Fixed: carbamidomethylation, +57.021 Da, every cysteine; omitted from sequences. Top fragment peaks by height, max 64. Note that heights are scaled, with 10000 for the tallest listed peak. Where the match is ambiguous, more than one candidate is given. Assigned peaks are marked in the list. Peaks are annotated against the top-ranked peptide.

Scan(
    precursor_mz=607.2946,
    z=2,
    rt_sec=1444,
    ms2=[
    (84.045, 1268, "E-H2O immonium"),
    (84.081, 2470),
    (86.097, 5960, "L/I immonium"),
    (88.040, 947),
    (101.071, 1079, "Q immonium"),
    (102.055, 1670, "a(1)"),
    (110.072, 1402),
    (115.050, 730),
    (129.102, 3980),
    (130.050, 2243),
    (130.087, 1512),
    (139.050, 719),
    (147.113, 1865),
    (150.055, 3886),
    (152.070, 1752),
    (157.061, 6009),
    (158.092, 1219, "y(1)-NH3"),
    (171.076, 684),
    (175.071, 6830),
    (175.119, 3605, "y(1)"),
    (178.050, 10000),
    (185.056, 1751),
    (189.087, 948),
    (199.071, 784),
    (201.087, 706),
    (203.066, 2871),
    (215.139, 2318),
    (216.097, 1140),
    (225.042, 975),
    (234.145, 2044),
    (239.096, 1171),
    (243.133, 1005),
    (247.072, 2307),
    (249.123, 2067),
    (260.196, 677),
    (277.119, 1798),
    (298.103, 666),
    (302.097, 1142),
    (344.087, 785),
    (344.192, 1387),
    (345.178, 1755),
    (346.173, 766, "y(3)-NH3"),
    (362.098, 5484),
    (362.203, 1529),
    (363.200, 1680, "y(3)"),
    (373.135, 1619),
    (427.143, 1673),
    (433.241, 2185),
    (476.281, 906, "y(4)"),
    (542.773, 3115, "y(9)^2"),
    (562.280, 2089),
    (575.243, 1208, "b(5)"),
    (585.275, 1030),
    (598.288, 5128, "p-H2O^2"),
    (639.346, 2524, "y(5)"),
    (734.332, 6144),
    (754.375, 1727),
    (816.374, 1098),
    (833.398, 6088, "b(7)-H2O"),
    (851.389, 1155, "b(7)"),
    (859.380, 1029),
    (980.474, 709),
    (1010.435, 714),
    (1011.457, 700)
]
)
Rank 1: EQM[Oxidation]LGYLSTR
ID confidence: uncertain, 55%
Runners-up: anything else - uncertain, 45%
Neutral mass: 1212.575 Da

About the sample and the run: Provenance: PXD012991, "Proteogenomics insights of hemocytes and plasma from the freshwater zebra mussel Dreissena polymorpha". The sample was sourced from Dreissena polymorpha. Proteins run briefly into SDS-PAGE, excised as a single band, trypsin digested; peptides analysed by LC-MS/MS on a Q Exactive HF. Proteins were subjected to digestion with trypsin.